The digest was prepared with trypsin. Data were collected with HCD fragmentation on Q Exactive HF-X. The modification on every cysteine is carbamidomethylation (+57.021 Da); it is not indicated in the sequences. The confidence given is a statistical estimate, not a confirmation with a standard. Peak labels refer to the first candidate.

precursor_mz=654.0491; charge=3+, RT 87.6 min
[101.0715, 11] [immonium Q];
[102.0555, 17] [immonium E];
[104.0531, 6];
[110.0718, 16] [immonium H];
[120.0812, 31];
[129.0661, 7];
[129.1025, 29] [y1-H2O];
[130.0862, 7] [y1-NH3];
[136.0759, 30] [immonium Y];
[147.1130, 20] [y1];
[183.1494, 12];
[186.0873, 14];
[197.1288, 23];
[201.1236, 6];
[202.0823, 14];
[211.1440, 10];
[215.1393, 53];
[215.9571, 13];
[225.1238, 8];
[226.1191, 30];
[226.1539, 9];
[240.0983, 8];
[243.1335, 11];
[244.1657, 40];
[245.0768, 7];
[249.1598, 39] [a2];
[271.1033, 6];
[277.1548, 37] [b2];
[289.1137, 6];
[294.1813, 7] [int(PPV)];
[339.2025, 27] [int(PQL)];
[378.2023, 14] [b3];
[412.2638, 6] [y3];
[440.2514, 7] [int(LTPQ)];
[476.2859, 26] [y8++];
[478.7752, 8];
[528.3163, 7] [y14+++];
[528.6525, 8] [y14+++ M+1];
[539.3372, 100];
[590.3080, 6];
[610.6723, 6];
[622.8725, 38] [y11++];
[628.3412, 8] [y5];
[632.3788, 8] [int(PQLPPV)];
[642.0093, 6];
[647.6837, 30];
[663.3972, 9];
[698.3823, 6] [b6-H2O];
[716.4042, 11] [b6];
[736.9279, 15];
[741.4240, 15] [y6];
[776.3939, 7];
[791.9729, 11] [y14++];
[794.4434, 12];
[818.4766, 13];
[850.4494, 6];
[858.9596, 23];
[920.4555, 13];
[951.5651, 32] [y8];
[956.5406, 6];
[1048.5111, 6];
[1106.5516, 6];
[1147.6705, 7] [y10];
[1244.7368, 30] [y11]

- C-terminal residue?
  Lysine, symbol K.

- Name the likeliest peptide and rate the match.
  YLTPQLPPVPIISEHKK [0.99]